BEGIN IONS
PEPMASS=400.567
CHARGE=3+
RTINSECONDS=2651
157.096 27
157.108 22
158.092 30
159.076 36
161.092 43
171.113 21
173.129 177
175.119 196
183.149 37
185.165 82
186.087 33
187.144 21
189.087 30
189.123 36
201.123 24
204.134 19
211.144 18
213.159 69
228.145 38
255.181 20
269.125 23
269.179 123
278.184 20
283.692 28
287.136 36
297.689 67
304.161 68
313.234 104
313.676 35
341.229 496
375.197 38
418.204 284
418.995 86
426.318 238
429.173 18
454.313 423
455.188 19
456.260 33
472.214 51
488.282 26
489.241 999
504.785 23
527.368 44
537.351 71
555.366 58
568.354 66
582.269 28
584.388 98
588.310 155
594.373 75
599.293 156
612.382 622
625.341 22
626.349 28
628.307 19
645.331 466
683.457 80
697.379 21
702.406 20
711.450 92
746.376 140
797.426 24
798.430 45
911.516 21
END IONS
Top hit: RALITGVANER
Posterior probability: 99%
PTMs: none
Chemical formula: C50H90N18O16
Calculated mass: 1198.6782 Da
Intensity explained: 80%
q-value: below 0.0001
Source protein: Enoyl-[acyl-carrier-protein] reductase [NADH] FabI (fabI, O67505)
Residues: 8-18
Order not shown by the fragments: R1-A2
Interpreted peaks: 489.241: y4 | 612.382: b6 | 341.229: b3 | 645.331: y6 | 454.313: b4 | 418.204: y3 | 426.318: a4 | 175.119: y1 | 588.310: y5 | 746.376: y7 | 269.179: b5-H2O 2+ | 313.234: a3 | 584.388: a6 | 711.450: b7 | 683.457: a7 | 594.373: b6-H2O | 537.351: b5-H2O | 304.161: y2 | 297.689: b6-H2O 2+ | 555.366: b5 | 472.214: y4-NH3 | 527.368: a5 | 228.145: b2 | 159.076: internal TG | 287.136: y2-NH3 | 186.087: internal AN | 158.092: y1-NH3 | 157.096: internal GV | 157.108: y1-H2O | 171.113: internal VA | 278.184: b5 2+ | 628.307: y6-NH3

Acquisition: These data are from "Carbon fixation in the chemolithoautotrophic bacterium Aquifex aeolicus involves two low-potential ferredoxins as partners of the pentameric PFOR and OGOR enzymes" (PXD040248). The sample originates from Aquifex aeolicus. Experimental condition: strain: VF5; material: cells; medium: SME mineral medium with H2/CO2 and thiosulfate; time: late exponential phase; extract: soluble fraction. The protease used was trypsin. Instrument used: Q Exactive. Fragmentation used: HCD.